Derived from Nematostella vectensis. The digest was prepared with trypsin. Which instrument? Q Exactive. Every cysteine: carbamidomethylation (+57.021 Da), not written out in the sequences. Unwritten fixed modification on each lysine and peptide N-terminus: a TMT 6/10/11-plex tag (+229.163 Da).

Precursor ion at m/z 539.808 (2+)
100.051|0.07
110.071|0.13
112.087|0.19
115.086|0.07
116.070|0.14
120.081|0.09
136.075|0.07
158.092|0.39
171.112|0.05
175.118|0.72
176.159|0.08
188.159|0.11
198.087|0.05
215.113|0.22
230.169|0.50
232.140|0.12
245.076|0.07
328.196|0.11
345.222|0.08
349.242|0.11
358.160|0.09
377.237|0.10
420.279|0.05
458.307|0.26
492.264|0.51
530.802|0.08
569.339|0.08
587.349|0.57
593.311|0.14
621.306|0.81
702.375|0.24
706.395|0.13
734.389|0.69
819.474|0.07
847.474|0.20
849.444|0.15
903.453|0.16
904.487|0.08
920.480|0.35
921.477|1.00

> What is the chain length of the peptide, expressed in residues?
Peptide length = 7 residues.

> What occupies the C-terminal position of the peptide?
R, arginine.

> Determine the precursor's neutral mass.
1077.601 Da, from (m/z − 1.00728) × 2.

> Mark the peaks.
175.118 → y1+ +R
232.140 → y2+ +G
345.222 → y3+ +L
458.307 → y4+ +L
587.349 → y5+ +E
702.375 → y6+ +D
377.237 → b1+ +F
492.264 → b2+ +D
621.306 → b3+ +E
734.389 → b4+ +L
847.474 → b5+ +L
904.487 → b6+ +G
158.092 → y1-NH3+
215.113 → y2-NH3+
328.196 → y3-NH3+
569.339 → y5-H2O+
349.242 → a1+
593.311 → a3+
706.395 → a4+
819.474 → a5+
530.802 → parent-H2O++
171.112 → internal-LG
245.076 → internal-DE
358.160 → internal-DEL
112.087 → immonium R-NH3
120.081 → immonium F
230.169 → intact tag

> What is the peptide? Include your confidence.
  FDELLGR, 0.99

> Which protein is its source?
Metalloendopeptidase (NEMVEDRAFT_v1g110102, A7S9I8), residues 20 to 26.

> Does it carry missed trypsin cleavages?
No site was missed.